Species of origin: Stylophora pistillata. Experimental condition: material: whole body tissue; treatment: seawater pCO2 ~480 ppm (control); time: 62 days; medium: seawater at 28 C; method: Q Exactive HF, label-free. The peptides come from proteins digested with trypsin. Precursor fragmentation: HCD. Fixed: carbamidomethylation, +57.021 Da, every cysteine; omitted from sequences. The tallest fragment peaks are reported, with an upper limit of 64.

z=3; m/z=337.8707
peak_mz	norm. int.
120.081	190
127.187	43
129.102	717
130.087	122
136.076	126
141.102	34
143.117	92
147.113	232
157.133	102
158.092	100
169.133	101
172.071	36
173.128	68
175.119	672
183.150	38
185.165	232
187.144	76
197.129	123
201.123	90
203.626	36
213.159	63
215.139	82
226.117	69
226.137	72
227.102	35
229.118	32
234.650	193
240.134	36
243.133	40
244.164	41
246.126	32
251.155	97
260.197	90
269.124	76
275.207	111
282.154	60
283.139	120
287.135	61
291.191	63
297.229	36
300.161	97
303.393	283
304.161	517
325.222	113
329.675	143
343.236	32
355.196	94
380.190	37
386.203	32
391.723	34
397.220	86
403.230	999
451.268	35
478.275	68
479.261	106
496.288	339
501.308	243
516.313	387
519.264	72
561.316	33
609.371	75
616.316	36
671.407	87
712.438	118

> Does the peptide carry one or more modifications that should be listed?
No, none to report.

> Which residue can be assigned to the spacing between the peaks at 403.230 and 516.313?
Spacing 113.083 -> leucine or isoleucine (L/I), residue mass 113.084.

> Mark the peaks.
y_1-NH3+ 158.09
int. PV-CO 169.13
b_2+ 172.07
y_1+ 175.12
int. VL-CO 185.17
int. PV 197.13
int. VE-CO 201.12
int. VL 213.16
int. VE 229.12
b_5-NH3++ 240.13
b_3-H2O+ 282.15
b_3-NH3+ 283.14
y_2-NH3+ 287.14
y_2+ 304.16
int. KPV 325.22
b_4-NH3+ 380.19
y_3-NH3+ 386.20
b_4+ 397.22
y_3+ 403.23
b_5-H2O+ 478.28
b_5-NH3+ 479.26
b_5+ 496.29
y_4+ 516.31
b_6+ 609.37
y_6+ 712.44

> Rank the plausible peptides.
GNKPVLVER (confident, 99%)

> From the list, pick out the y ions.
y1, y2, y3, y4 and y6.

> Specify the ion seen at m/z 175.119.
The ion y_1+ accounts for m/z 175.119: the last residue (R), charge 1+.